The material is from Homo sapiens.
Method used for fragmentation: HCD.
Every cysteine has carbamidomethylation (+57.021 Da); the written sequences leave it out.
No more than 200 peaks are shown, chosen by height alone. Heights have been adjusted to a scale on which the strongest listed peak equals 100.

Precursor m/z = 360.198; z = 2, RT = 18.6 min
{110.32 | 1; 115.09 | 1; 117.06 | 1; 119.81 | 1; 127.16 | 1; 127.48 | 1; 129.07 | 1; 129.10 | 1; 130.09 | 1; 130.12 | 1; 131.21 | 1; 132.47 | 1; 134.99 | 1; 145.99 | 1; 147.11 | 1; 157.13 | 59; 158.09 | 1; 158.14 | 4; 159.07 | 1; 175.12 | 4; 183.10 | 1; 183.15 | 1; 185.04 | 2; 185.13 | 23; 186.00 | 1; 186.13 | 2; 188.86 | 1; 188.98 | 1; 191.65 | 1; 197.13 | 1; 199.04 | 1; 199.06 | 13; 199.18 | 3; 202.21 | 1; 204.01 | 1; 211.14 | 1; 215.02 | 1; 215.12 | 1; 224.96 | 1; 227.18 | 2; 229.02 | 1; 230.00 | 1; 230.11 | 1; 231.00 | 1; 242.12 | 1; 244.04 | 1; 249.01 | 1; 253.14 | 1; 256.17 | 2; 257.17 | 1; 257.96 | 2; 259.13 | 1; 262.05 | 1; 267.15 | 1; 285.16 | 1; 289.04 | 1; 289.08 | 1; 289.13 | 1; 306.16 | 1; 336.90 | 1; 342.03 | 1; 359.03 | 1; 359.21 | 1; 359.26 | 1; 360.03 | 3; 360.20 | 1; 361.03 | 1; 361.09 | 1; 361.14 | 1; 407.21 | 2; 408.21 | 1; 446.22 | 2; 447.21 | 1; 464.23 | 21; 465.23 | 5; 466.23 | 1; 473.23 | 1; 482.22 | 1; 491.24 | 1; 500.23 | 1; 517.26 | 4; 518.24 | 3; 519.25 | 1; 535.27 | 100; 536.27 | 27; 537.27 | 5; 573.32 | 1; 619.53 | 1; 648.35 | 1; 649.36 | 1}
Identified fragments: internal AG at 129.07, a2 at 157.13, y1-NH3 at 158.09, a2 iso1 at 158.14, y1 at 175.12, b2 at 185.13, b2 iso1 at 186.13, internal AGT at 230.11, b3 at 256.17, b3 iso1 at 257.17, y5-H2O(2+) at 259.13, y2-NH3 at 289.13, y2 at 306.16, y3 at 407.21, y3 iso1 at 408.21, y4-H2O at 446.22, y4 at 464.23, y4 iso1 at 465.23, y5-H2O at 517.26, y5-NH3 at 518.24, y5-NH3 iso1 at 519.25, y5 at 535.27, y5 iso1 at 536.27, y5 iso2 at 537.27, y6 at 648.35, y6 iso1 at 649.36
Sequences that fit:
1. ALAGTMR, 0.99
Modifications: none | Elemental formula: C29H54N10O9S | Calculated monoisotopic mass: 718.3796 Da | Share of listed intensity explained: 85% | Source protein: Very long-chain specific acyl-CoA dehydrogenase, mitochondrial (ACADVL, P49748) | Position in protein: 347-353 | Observed mass: 718.381 Da | Residues the ladder does not order: none